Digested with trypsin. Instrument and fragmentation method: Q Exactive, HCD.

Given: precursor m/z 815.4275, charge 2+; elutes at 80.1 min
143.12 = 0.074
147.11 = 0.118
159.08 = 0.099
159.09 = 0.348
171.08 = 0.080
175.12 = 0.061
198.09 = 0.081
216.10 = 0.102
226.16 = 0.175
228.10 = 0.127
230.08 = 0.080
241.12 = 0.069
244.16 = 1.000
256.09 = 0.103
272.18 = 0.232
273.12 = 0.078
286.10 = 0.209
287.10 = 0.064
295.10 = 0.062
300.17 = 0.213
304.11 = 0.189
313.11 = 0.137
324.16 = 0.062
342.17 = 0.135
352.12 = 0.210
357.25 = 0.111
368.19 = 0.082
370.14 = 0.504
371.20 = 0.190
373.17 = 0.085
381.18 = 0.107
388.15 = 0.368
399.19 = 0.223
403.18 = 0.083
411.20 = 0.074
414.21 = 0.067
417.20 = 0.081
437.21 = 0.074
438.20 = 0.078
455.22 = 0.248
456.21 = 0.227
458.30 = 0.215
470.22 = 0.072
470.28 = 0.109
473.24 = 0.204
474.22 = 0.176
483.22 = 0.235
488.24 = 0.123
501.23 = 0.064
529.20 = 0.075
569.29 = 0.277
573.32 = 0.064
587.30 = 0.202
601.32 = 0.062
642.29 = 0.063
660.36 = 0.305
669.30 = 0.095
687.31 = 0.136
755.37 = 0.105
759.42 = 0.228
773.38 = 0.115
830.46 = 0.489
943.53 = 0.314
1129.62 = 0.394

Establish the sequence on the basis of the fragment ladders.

At charge 2+, a precursor m/z of 815.4275 gives a neutral mass of 1628.840 Da.

y fragments, read from the C-terminus, starting with one water and one proton (19.018):
y1 147.11: +128.09 = K
y2 244.16: +97.05 = P
y3 357.25: +113.09 = L/I
y4 458.30: +101.05 = T
y5 573.32: +115.02 = D
y6 660.36: +87.04 = S
y7 759.42: +99.06 = V
y8 830.46: +71.04 = A
y10 1129.62: +299.16 = possibly L/I + W
What is left from the last y ion to MH+: 500.23 = a stretch that the mass alone does not identify

For the b series, read from the N-terminus and start from a proton (1.007):
b? 388.15: +387.14 = a stretch that the mass alone does not identify
b? 501.23: +113.08 = L/I
b? 687.31: +186.08 = W

Across the two ladders, b 687.31 to the complement of y 830.46: 113.09 = L/I

From these steps alone: (387.14 Da)LWLAVSDTLPK. L is written for L/I.

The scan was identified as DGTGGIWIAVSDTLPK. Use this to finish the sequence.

DGTGG accounts for the 387.14 gap (calc. 387.139).
Whole peptide: calculated 1628.841 Da, measured 1628.840.

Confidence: 99%
Matched peaks: y1 at 147.11, internal-GT at 159.08, immonium W at 159.09, internal-GTG-H2O at 198.09, internal-GTG at 216.10, y2-H2O at 226.16, y2 at 244.16, b3-H2O at 256.09, internal-IW-CO at 272.18, internal-GTGG at 273.12, internal-SDT-H2O at 286.10, internal-IW at 300.17, internal-SDT at 304.11, b4-H2O at 313.11, y3 at 357.25, b5-H2O at 370.14, internal-WIA at 371.20, internal-AVSD at 373.17, b5 at 388.15, internal-VSDT at 403.18, internal-GGIW at 414.21, internal-SDTL at 417.20, y4 at 458.30, internal-GIWI at 470.28, a6 at 473.24, b6-H2O at 483.22, b6 at 501.23, y5 at 573.32, y6 at 660.36, b7-H2O at 669.30, b7 at 687.31, y7 at 759.42, y8 at 830.46, y10 at 1129.62